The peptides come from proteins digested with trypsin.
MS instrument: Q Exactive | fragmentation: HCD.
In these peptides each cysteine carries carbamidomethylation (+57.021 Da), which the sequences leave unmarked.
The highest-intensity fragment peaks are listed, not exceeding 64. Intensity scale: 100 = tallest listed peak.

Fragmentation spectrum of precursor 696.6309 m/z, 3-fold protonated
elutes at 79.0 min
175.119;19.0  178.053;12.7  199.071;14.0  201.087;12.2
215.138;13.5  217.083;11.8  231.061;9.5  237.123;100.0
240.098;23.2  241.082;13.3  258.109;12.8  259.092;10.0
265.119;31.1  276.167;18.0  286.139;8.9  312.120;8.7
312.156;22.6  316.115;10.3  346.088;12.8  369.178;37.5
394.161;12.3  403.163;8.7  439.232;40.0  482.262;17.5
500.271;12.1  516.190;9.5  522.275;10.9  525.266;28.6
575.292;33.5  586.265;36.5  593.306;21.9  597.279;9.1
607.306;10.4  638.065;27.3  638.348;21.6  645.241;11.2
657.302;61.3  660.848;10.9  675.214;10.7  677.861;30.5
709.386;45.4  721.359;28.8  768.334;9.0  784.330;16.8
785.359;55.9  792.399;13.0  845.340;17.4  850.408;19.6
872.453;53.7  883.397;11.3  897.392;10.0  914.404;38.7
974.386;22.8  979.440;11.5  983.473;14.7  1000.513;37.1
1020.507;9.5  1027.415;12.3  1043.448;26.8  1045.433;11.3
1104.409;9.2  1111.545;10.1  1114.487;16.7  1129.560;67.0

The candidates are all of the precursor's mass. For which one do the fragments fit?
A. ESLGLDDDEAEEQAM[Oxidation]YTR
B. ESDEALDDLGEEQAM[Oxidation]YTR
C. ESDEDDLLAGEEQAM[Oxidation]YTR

Chosen: A (ESLGLDDDEAEEQAM[Oxidation]YTR).

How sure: 99%
Annotated peaks:
  175.119 y1
  199.071 b2-H2O
  217.083 b2
  276.167 y2
  286.139 internal GLD
  312.156 b3-H2O
  316.115 internal DEA
  346.088 internal DDD
  369.178 b4-H2O
  439.232 y3
  482.262 b5-H2O
  500.271 b5
  586.265 y4
  593.306 y5-CH4SO
  657.302 y5
  721.359 y6-CH4SO
  768.334 y6-NH3
  785.359 y6
  850.408 y7-CH4SO
  914.404 y7
  974.386 b9
  1027.415 b10-H2O
  1043.448 y8
  1045.433 b10
  1114.487 y9